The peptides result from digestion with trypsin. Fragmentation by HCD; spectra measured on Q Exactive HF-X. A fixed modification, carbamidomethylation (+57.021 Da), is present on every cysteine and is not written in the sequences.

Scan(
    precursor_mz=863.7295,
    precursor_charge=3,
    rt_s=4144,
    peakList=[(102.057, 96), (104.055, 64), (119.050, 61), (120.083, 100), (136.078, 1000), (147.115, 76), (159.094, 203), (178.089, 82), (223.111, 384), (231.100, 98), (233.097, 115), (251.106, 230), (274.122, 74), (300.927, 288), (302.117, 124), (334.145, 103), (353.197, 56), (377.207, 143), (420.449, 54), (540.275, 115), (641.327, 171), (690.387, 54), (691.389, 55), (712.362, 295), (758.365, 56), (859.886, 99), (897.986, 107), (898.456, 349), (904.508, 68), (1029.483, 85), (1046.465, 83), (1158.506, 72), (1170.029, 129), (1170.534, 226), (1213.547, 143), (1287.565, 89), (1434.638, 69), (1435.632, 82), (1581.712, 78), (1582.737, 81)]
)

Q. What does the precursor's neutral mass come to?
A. 2588.167 Da, obtained as 3 × (m/z − 1.00728).

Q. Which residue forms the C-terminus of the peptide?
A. Lysine (K)

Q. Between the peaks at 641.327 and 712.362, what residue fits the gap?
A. A difference of 71.035 is observed; it matches alanine (A), residue mass 71.037.

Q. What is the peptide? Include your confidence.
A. YSTEQYVHFFEEMWATYTEK
Confidence: 99%

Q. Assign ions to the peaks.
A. 136.078 immonium Y, 223.111 a2, 898.456 y7, 712.362 y6, 251.106 b2, 1170.534 y18²⁺ isotope, 159.094 immonium W, 641.327 y5, 377.207 y3, 1213.547 y19²⁺, 1170.029 y18²⁺, 233.097 b2-H2O, 540.275 y4, 334.145 b3-H2O, 120.083 immonium F, 859.886 y13²⁺, 231.100 internal TE, 102.057 immonium E, 1287.565 y10, 1029.483 y8, 1046.465 y16-NH3²⁺, 1435.632 y11 isotope, 1581.712 y12, 147.115 y1, 1158.506 y9, 1434.638 y11, 104.055 immonium M

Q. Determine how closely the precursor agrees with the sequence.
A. We calculate m/z 863.7141, so the error is +17.8 ppm.